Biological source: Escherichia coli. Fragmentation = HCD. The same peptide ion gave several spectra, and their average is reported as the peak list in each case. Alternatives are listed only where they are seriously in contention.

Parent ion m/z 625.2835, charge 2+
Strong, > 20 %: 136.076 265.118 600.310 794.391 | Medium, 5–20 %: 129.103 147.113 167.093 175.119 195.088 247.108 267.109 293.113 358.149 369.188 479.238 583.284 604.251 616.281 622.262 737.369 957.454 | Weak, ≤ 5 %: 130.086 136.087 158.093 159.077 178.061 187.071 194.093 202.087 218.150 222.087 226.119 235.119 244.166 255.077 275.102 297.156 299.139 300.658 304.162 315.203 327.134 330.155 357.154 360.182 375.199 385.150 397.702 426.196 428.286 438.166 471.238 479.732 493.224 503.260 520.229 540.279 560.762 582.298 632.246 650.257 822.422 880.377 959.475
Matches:
1) EYYGHPQAER - almost certain
PTMs: none
Theoretical neutral mass: 1248.5523 Da
Cleavages seen: 9 of 9
Protein: Probable pyruvate-flavodoxin oxidoreductase (ydbK, P52647)
Taxon: Escherichia coli
Marked peaks: 136.076: immonium Y | 158.093: y1-NH3 | 167.093: GH-CO internal | 175.119: y1 | 195.088: GH internal | 226.119: PQ internal | 235.119: HP internal | 265.118: a2 | 275.102: b2-H2O | 293.113: b2 | 297.156: PQA internal | 299.139: YY-CO internal | 300.658: y5(2+) | 304.162: y2 | 327.134: YY internal | 358.149: YGH internal | 360.182: y6-H2O(2+) | 369.188: y6(2+) | 375.199: y3 | 397.702: y7(2+) | 426.196: PQAE internal | 438.166: b3-H2O | 503.260: y4 | 560.762: y9(2+) | 582.298: y5-H2O | 583.284: y5-NH3 | 600.310: y5 | 616.281: parent-H2O(2+) | 622.262: a5 | 632.246: b5-H2O | 650.257: b5 | 737.369: y6 | 794.391: y7 | 957.454: y8